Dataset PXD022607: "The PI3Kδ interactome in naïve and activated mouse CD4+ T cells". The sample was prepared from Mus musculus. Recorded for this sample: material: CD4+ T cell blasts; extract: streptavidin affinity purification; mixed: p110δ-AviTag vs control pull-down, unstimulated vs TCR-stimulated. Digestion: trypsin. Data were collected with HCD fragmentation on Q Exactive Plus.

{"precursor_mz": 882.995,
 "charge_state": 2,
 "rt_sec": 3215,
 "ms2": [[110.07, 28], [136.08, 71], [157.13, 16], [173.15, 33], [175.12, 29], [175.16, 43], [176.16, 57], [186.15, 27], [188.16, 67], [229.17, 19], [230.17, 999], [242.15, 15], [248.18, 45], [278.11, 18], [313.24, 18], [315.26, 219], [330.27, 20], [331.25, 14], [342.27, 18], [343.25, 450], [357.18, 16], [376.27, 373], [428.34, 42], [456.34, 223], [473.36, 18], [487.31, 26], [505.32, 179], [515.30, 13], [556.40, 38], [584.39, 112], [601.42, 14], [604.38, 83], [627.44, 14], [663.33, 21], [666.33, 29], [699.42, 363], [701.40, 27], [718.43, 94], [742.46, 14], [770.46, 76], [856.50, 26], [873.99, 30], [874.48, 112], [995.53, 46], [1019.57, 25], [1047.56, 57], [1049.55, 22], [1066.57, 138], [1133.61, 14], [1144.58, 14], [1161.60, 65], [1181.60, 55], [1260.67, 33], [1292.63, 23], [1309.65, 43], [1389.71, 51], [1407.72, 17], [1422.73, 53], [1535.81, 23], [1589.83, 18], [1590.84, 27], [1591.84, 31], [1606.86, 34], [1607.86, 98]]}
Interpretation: (+229.16)-LLQDANYNVEK(+229.16) (very strong, 99%)
Mods: a TMT 6/10/11-plex tag on the N-terminus and a TMT 6/10/11-plex tag on K11
Molecular formula: C73[13C]8H131N17[15N]2O24
Calculated mass: 1763.9823 Da
Cleavages seen: 9 of 10
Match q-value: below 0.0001
Protein's organism: Mus musculus
Neutral mass: 1763.975 Da
What each peak is:
136.08: imm. Y
230.17: whole tag
242.15: internal-LQ
278.11: internal-NY
315.26: a1
343.25: b1
357.18: internal-LQD
376.27: y1
428.34: a2
456.34: b2
487.31: y2-H2O
505.32: y2
556.40: a3
584.39: b3
604.38: y3
699.42: b4
701.40: y4-NH3
718.43: y4
742.46: a5
770.46: b5
873.99: precursor-H2O++
874.48: precursor-NH3++
995.53: y6
1019.57: a7
1047.56: b7
1049.55: y7-NH3
1066.57: y7
1133.61: a8
1144.58: b8-NH3
1161.60: b8
1181.60: y8
1260.67: b9
1292.63: y9-NH3
1309.65: y9
1389.71: b10
1422.73: y10